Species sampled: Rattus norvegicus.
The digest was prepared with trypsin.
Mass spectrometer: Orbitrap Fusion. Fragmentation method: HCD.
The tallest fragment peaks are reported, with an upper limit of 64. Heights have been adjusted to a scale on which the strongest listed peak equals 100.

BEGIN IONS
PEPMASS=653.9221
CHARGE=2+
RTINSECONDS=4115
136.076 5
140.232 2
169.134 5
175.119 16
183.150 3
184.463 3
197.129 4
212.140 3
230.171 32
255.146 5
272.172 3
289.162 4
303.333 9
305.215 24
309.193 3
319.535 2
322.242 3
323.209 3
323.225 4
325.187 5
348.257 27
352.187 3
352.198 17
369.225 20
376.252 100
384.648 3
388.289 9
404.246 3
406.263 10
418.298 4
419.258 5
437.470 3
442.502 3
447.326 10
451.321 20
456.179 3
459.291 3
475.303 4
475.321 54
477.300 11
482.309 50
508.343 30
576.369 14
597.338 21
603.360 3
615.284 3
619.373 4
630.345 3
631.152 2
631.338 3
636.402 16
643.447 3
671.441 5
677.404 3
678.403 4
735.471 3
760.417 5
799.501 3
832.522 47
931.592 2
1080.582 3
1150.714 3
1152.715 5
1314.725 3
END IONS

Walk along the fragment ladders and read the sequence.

The uncharged mass of the precursor at m/z 653.9221 (2+) is 1305.830 Da.

y ladder, starting at 19.018 for water plus a proton, read from the C-terminus:
y1 451.321: +432.303 = K(+304.21)
y2 508.343: +57.022 = G
y3 636.402: +128.059 = Q
y4 735.471: +99.069 = V
y5 832.522: +97.051 = P
y6 931.592: +99.070 = V
From the last y ion to the whole peptide (MH+): 375.24 = A with the terminal +304.21

b ladder as read from the N-terminus, with a proton (1.007) as the base:
b1 376.252: +375.245 = A with the terminal +304.21
b2 475.321: +99.069 = V
b4 671.441: +196.120 = a gap consistent with P + V
b5 799.501: +128.060 = Q
From the final b ion to the full peptide (MH+, water subtracted): 489.33 = a gap consistent with G + K(+304.21)

Peptide: (tmtpro)-AVPVQGK(tmtpro) | calculated mass: 1305.827 Da.

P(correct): 99%
Fragment ions:
- 169.134: internal VP-CO
- 197.129: internal VP
- 305.215: intact tag
- 325.187: internal PVQ
- 348.257: a1
- 376.252: b1
- 447.326: a2
- 451.321: y1
- 475.321: b2
- 508.343: y2
- 619.373: y3-NH3
- 636.402: y3
- 643.447: a4
- 671.441: b4
- 735.471: y4
- 799.501: b5
- 832.522: y5
- 931.592: y6